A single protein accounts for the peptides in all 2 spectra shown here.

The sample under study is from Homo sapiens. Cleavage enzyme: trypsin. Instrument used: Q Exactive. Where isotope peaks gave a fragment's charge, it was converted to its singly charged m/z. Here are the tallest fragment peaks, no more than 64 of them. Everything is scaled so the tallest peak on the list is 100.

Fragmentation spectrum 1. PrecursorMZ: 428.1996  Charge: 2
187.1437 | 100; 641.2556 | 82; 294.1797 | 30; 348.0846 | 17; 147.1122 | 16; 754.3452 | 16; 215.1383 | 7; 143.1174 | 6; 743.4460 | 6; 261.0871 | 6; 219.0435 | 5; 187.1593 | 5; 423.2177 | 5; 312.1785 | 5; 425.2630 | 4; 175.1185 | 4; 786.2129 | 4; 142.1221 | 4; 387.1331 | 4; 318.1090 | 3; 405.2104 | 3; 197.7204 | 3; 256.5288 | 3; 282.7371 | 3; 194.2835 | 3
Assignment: TLCDEFK [98%]
Explained peaks:
147.1122,y1
187.1437,a2
215.1383,b2
219.0435,internal-CD
294.1797,y2
348.0846,internal-CDE
405.2104,y3-H2O
423.2177,y3
641.2556,y5
754.3452,y6

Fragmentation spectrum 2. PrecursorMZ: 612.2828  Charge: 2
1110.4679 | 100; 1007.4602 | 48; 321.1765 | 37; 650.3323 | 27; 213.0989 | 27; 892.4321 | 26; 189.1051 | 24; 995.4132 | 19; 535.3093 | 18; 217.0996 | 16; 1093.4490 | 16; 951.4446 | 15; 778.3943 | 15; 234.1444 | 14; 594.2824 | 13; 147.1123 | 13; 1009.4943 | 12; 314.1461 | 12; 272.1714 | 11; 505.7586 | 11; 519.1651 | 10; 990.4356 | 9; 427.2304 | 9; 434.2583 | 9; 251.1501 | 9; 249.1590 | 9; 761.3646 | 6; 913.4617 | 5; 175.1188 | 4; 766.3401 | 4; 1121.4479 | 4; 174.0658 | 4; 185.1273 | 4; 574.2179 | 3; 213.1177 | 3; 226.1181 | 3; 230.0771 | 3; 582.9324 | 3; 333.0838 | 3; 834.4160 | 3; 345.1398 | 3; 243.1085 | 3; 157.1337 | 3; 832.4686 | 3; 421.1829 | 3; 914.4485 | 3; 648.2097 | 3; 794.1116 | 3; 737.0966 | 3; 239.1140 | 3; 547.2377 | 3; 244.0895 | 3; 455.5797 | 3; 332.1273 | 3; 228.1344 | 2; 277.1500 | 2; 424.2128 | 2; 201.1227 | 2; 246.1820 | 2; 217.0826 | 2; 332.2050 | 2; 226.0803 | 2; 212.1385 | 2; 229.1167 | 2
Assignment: ICDNQDTISSK [99%]
Explained peaks:
147.1123,y1
189.1051,a2
201.1227,internal-IS
217.0826,internal-DT
217.0996,b2
230.0771,internal-DN
234.1444,y2
243.1085,internal-NQ
244.0895,internal-QD
321.1765,y3
332.1273,b3
333.0838,internal-CDN
345.1398,internal-QDT
434.2583,y4
535.3093,y5
574.2179,b5
650.3323,y6
761.3646,y7-NH3
778.3943,y7
892.4321,y8
1007.4602,y9
1093.4490,y10-NH3
1110.4679,y10

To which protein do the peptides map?
Albumin (ALB, P02769, Bos taurus).

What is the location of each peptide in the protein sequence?
TLCDEFK (145-151), ICDNQDTISSK (287-297).

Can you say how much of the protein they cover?
18 of its 607 residues (3%).